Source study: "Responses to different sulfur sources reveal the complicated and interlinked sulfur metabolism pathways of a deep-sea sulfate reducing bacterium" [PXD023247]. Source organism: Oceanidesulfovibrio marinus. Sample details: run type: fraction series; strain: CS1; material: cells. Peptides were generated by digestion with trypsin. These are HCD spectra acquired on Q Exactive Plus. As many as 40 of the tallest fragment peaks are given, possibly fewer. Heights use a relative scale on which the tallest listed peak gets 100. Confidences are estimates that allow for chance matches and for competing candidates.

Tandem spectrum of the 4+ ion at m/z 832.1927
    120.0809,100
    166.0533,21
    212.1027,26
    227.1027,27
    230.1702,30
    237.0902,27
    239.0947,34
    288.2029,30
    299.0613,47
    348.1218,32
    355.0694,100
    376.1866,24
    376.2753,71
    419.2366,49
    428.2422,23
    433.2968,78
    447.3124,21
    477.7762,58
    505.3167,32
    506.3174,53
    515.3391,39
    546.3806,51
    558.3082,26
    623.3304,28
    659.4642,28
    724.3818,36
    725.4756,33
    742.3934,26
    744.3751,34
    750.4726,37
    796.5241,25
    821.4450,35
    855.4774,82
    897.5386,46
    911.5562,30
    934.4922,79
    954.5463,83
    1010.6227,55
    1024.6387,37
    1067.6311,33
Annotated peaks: 376.2753: y1, 433.2968: y2, 546.3806: y3, 659.4642: y4, 796.5241: y5, 821.4450: y13(2+), 934.4922: y15(2+), 623.3304: y15(3+), 558.3082: b3, 742.3934: b5, 855.4774: b6, 954.5463: b7, 1067.6311: b8, 724.3818: b5-H2O, 227.1027: internal EP, 376.1866: internal LFD, 120.0809: immonium F, 230.1702: whole tag
Call: [TMT6plex]-AQEPSLVLFDEPESGVDLENMHLIGK[TMT6plex]
Reliability: 90%
Lower-ranked matches: nothing close
Error: +3.0 ppm; Bond coverage: 12 of 25; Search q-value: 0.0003; Protein match: ABC transporter ATP-binding protein (DQK91_11760, A0A6P1ZJG6); Residues: 146-171; Precursor neutral mass: 3324.742 Da; Cleavage: one end was not made by the enzyme; Stretches of unproven order: A1-E3, P4-S5, F9-E11, P12-E13, S14-M21